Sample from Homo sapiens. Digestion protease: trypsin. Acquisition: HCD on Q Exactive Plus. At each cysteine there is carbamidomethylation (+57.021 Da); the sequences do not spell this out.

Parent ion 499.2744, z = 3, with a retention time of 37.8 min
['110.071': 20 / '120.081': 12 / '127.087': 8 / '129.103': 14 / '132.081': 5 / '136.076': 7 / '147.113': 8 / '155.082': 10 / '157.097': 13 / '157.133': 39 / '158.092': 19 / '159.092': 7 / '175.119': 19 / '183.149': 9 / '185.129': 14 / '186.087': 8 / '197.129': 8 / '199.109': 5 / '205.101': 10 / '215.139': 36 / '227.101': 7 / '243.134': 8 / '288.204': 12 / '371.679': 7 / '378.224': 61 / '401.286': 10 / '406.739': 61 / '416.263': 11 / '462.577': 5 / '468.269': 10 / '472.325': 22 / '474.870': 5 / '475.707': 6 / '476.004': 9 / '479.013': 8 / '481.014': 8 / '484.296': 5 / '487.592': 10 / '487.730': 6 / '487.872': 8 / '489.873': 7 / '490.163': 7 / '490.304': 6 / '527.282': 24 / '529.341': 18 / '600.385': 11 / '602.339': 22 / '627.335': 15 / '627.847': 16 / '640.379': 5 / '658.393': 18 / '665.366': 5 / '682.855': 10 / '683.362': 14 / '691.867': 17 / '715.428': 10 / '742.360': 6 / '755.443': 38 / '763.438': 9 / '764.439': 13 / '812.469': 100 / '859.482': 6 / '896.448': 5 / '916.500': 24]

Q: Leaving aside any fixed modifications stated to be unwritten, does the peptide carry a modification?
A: No, nothing to report.

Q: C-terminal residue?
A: Arginine, written R.

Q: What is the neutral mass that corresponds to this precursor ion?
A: 1494.801 Da, from (m/z − 1.00728) × 3.

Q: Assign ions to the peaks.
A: y1 = 175.119; y2 = 288.204; y3 = 401.286; y4 = 472.325; y5 = 600.385; y7 = 859.482; y8 = 916.500; y9 2+ = 527.282; y11 2+ = 627.335; y12 2+ = 691.867; b2 = 243.134; y1-NH3 = 158.092; y12-H2O 2+ = 682.855; y12-NH3 2+ = 683.362; a2 = 215.139; imm(H) = 110.071

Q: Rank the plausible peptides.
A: LESLHGCVQALLR - 99%

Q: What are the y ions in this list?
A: y1, y2, y3, y4, y5, y7, y8, y9, y11 and y12.

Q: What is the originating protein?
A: Lysine-specific demethylase 6B (KDM6B, O15054), residues 90 to 102.

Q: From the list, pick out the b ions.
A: b2.